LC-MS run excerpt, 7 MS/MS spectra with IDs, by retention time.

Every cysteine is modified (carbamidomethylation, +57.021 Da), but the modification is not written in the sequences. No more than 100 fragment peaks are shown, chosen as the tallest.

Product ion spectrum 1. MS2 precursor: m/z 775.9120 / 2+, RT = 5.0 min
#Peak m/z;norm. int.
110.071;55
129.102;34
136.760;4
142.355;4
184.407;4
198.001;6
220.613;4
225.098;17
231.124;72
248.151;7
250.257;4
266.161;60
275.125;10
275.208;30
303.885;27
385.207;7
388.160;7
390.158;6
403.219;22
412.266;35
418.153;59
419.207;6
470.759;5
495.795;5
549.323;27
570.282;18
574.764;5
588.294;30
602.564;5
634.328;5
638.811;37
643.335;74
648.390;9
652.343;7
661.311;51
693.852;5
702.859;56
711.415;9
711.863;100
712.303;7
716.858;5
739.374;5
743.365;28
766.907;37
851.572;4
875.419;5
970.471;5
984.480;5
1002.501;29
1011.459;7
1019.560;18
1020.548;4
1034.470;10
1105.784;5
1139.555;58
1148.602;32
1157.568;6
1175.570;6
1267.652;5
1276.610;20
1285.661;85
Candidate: KHHEEEIVHHKK (high, 99%)
Calculated mass: 1549.8114 Da; Intensity explained: 67%
Assigned peaks: {"Imm-H": 110.071, "y1-H2O": 129.102, "b2-H2O": 248.151, "b2": 266.161, "internal-HH": 275.125, "y2": 275.208, "b3-H2O": 385.207, "b3": 403.219, "y3": 412.266, "y4": 549.323, "b9^2": 570.282, "y10-H2O^2": 634.328, "b10^2": 638.811, "y10^2": 643.335, "y5": 648.390, "b11-H2O^2": 693.852, "b11^2": 702.859, "y11^2": 711.863, "prec-H2O^2": 766.907, "b8-H2O": 984.480, "b8": 1002.501, "y8": 1019.560, "b9": 1139.555, "y9": 1148.602, "y10-H2O": 1267.652, "b10": 1276.610, "y10": 1285.661}

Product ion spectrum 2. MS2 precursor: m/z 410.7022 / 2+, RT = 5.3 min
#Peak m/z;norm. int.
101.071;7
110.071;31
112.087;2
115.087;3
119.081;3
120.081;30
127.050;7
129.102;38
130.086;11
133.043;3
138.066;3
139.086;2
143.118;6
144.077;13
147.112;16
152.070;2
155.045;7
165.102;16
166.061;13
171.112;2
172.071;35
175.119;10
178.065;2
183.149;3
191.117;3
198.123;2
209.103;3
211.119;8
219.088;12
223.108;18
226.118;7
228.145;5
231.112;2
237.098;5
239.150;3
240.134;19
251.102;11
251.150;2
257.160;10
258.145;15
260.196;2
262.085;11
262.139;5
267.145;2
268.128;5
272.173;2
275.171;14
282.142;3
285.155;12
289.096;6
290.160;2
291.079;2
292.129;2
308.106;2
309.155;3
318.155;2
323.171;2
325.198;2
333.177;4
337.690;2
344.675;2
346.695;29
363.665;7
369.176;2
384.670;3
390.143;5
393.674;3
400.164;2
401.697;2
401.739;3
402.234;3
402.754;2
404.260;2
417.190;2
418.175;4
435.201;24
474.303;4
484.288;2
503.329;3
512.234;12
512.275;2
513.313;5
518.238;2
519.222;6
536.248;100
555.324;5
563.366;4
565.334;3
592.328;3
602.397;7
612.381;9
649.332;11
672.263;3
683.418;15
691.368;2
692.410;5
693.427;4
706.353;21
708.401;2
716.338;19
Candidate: NGITCQK (high, 99%)
Calculated mass: 819.3909 Da; Intensity explained: 45%
Assigned peaks: {"Imm-Q": 101.071, "y1-H2O": 129.102, "y1-NH3": 130.086, "Imm-C(cam)": 133.043, "a2": 144.077, "y1": 147.112, "b2-NH3": 155.045, "b2": 172.071, "a3": 257.160, "y2-NH3": 258.145, "b3-H2O": 267.145, "b3-NH3": 268.128, "y2": 275.171, "b3": 285.155, "y6-H2O^2": 344.675, "b4-NH3": 369.176, "internal-TCQ": 390.143, "prec-H2O^2": 401.697, "y3-H2O": 417.190, "y3-NH3": 418.175, "y3": 435.201, "y4-H2O": 518.238, "y4-NH3": 519.222, "y4": 536.248, "y5": 649.332, "y6": 706.353}

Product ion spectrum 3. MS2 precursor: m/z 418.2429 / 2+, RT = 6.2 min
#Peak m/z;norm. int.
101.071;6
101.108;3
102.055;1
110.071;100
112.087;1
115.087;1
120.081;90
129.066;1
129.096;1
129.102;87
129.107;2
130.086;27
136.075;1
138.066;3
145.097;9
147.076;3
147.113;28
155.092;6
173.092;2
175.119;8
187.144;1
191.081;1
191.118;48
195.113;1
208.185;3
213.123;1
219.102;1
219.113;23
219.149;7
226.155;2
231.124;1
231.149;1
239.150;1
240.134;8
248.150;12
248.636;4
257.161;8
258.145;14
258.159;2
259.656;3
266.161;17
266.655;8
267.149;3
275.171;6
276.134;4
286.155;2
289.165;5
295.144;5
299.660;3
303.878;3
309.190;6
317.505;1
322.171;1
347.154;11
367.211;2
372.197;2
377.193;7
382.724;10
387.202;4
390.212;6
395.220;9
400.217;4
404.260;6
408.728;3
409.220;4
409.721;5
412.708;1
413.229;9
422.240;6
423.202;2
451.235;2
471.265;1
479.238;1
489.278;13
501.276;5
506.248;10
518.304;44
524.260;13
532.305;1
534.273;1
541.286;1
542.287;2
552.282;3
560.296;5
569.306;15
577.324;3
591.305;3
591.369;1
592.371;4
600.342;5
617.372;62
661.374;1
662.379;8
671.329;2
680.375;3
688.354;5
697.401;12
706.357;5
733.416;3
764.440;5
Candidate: AFVNTRK (fairly high, 95%)
Calculated mass: 834.4712 Da; Intensity explained: 50%
Assigned peaks: {"Imm-K": 101.108, "Imm-R-NH3": 112.087, "Imm-F": 120.081, "y1-H2O": 129.102, "y1-NH3": 130.086, "y1": 147.113, "a2": 191.118, "b2": 219.113, "y4^2": 259.656, "y5^2": 309.190, "internal-NTR": 372.197, "y6^2": 382.724, "y3": 404.260, "internal-VNTR": 471.265, "y4-NH3": 501.276, "y4": 518.304, "y5-NH3": 600.342, "y5": 617.372, "y6": 764.440}

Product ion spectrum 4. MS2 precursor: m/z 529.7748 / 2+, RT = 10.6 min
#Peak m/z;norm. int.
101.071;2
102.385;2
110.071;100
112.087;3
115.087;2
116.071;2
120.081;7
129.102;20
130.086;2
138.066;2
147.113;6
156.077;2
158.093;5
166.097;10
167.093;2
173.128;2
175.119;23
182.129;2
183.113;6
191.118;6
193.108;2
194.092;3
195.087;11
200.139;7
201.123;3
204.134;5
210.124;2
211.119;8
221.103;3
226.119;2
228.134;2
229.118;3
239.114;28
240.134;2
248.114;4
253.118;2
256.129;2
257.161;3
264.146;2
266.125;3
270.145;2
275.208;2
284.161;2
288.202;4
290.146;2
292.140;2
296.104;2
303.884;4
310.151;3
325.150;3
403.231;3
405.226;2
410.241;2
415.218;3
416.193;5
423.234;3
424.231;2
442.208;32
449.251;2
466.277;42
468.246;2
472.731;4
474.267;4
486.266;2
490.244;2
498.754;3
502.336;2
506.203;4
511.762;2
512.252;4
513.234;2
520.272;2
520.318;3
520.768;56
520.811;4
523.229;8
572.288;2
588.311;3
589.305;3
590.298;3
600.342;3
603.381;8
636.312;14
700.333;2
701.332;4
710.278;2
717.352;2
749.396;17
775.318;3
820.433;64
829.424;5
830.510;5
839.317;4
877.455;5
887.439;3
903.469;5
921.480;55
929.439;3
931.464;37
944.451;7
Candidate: HTAIICTSR (high, 99%)
Calculated mass: 1057.5339 Da; Intensity explained: 51%
Assigned peaks: {"Imm-H": 110.071, "Imm-R-NH3": 112.087, "y1-NH3": 158.093, "y1": 175.119, "a2": 211.119, "b2-H2O": 221.103, "b2": 239.114, "b3-H2O": 292.140, "b3": 310.151, "b4-H2O": 405.226, "b4": 423.234, "y4-NH3": 506.203, "prec-H2O^2": 520.768, "y4": 523.229, "y5": 636.312, "y6": 749.396, "y7": 820.433, "y8-H2O": 903.469, "y8": 921.480}

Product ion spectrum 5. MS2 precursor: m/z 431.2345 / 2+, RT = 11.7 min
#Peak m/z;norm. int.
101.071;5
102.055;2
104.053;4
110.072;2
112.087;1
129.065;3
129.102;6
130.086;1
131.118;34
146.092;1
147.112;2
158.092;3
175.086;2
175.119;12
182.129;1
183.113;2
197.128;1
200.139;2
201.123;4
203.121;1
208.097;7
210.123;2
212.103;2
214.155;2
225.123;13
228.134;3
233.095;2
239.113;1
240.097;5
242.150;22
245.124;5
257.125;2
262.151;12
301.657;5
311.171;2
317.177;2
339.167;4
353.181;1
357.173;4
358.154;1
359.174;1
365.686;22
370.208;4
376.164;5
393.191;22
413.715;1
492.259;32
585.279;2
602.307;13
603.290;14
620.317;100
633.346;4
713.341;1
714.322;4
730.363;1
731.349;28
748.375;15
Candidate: LQQVMSR (high, 99%)
Calculated mass: 860.4538 Da; Intensity explained: 77%
Assigned peaks: {"Imm-Q": 101.071, "Imm-M": 104.053, "Imm-R-NH3": 112.087, "y1-NH3": 158.092, "y1": 175.119, "internal-QV-CO": 200.139, "a2": 214.155, "b2-NH3": 225.123, "internal-QV": 228.134, "b2": 242.150, "y2-NH3": 245.124, "internal-QQ": 257.125, "y2": 262.151, "y5-H2O^2": 301.657, "b3-NH3": 353.181, "internal-QVM": 359.174, "y6-H2O^2": 365.686, "b3": 370.208, "y3-NH3": 376.164, "y3": 393.191, "y4": 492.259, "y5-H2O": 602.307, "y5-NH3": 603.290, "y5": 620.317, "y6-H2O": 730.363, "y6-NH3": 731.349, "y6": 748.375}

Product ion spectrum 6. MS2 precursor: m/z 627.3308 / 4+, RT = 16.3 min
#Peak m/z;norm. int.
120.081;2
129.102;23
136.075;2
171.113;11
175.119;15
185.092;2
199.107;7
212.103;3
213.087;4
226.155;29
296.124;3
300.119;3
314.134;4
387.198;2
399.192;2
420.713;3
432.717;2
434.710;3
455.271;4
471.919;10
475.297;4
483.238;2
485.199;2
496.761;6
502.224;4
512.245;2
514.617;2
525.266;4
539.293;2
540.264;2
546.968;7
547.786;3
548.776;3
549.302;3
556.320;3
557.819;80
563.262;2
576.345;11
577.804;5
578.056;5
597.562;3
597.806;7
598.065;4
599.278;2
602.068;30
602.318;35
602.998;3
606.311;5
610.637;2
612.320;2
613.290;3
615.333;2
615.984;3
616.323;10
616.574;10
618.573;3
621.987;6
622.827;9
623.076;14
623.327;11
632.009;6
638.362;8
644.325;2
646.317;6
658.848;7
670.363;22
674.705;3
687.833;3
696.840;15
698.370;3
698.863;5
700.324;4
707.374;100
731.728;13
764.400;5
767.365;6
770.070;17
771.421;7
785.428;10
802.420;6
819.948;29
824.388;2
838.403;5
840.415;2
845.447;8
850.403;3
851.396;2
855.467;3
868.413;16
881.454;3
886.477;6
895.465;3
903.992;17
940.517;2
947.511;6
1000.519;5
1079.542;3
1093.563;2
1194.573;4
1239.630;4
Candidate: TPDGNKSPAPKPSDLRPGDVSSKR (high, 99%)
Calculated mass: 2505.2936 Da; Intensity explained: 74%
Assigned peaks: {"a2": 171.113, "y1": 175.119, "internal-SP": 185.092, "b2": 199.107, "internal-PD": 213.087, "internal-PK": 226.155, "b3-H2O": 296.124, "internal-PSD": 300.119, "b3": 314.134, "internal-GNKS": 387.198, "b8^2": 399.192, "b9^2": 434.710, "y13^3": 471.919, "b10^2": 483.238, "b5": 485.199, "internal-PDGNK": 512.245, "y14^3": 514.617, "internal-PKPSD": 525.266, "y15^3": 546.968, "y10-NH3^2": 549.302, "y10^2": 557.819, "y5": 576.345, "y22^4": 577.804, "y22^4 isotope": 578.056, "internal-PDGNKS": 599.278, "y23^4": 602.068, "y23^4 isotope": 602.318, "y17^3": 602.998, "b6": 613.290, "y11^2": 615.333, "prec-H2O^4": 622.827, "prec-NH3^4": 623.076, "prec-NH3^4 isotope": 623.327, "y18^3": 632.009, "b19^3": 644.325, "y12^2": 658.848, "y19^3": 674.705, "b14-H2O^2": 687.833, "b14^2": 696.840, "y13-H2O^2": 698.370, "y13-NH3^2": 698.863, "b7": 700.324, "y13^2": 707.374, "y21^3": 731.728, "y22^3": 770.070, "y14^2": 771.421, "y23^3": 802.420, "y15^2": 819.948, "a9": 840.415, "y8": 845.447, "b9-H2O": 850.403, "b9-NH3": 851.396, "y16^2": 855.467, "b9": 868.413, "y17^2": 903.992, "y18^2": 947.511, "b11": 1093.563}

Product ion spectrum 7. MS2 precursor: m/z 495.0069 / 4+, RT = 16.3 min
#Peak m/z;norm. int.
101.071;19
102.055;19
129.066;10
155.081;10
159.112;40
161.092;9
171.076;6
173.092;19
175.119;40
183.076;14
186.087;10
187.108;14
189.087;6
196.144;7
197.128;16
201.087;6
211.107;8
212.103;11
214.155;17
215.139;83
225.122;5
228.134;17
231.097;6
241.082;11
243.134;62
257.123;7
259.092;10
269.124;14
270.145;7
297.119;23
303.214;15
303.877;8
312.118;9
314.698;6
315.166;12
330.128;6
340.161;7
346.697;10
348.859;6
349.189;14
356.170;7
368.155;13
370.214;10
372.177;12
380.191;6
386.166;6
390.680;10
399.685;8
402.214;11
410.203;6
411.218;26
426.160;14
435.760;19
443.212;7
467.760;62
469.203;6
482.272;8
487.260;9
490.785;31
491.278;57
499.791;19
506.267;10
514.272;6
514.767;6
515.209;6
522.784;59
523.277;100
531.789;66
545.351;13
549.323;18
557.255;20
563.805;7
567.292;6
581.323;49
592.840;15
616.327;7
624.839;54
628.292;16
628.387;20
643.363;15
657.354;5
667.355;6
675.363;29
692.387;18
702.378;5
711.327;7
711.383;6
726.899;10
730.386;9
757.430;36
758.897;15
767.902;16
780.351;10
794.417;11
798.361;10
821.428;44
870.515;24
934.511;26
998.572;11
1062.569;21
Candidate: LEEAGGATSVQIEM[+15.9949]NKKR (high, 99%)
Calculated mass: 1975.9997 Da; Intensity explained: 77%
Assigned peaks: {"Imm-Q": 101.071, "Imm-E": 102.055, "internal-AG": 129.066, "internal-AT-H2O": 155.081, "internal-SV-CO": 159.112, "internal-TS-CO": 161.092, "internal-TS-H2O": 171.076, "internal-AT": 173.092, "y1": 175.119, "internal-EA-H2O": 183.076, "internal-AGG": 186.087, "internal-SV": 187.108, "internal-TS": 189.087, "internal-EA": 201.087, "a2": 215.139, "b2-H2O": 225.122, "internal-VQ": 228.134, "internal-EE-CO": 231.097, "internal-EE-H2O": 241.082, "b2": 243.134, "internal-AGGA": 257.123, "internal-EE": 259.092, "y2": 303.214, "internal-EEA-H2O": 312.118, "y5-CH4SO^2": 314.698, "internal-SVQ": 315.166, "internal-EEA": 330.128, "y5^2": 346.697, "b3": 372.177, "y6-H2O^2": 402.214, "y6^2": 411.218, "y7-CH4SO^2": 435.760, "b4": 443.212, "y7^2": 467.760, "y8-CH4SO^2": 499.791, "y8-H2O^2": 522.784, "y8-NH3^2": 523.277, "y8^2": 531.789, "y4": 545.351, "y9-CH4SO^2": 549.323, "b6": 557.255, "y9^2": 581.323, "y10-CH4SO^2": 592.840, "y10-NH3^2": 616.327, "y10^2": 624.839, "b7": 628.292, "y5-CH4SO": 628.387, "y11-CH4SO^2": 643.363, "y11^2": 675.363, "y5": 692.387, "b8-H2O": 711.327, "y13-H2O^2": 730.386, "y6-CH4SO": 757.430, "y14-H2O^2": 758.897, "y14^2": 767.902, "y15-H2O^2": 794.417, "b9-H2O": 798.361, "y6": 821.428, "y7-CH4SO": 870.515, "y7": 934.511, "y8-CH4SO": 998.572, "y8": 1062.569}

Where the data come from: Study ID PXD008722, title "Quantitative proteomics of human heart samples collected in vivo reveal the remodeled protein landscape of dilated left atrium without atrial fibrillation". Source species: Homo sapiens. Recorded for this sample: material: right atrium biopsy; clinical group: mitral valve regurgitation; fraction: 8. Proteins were proteolysed with trypsin. The instrument in this experiment was Q Exactive; ions were fragmented by HCD.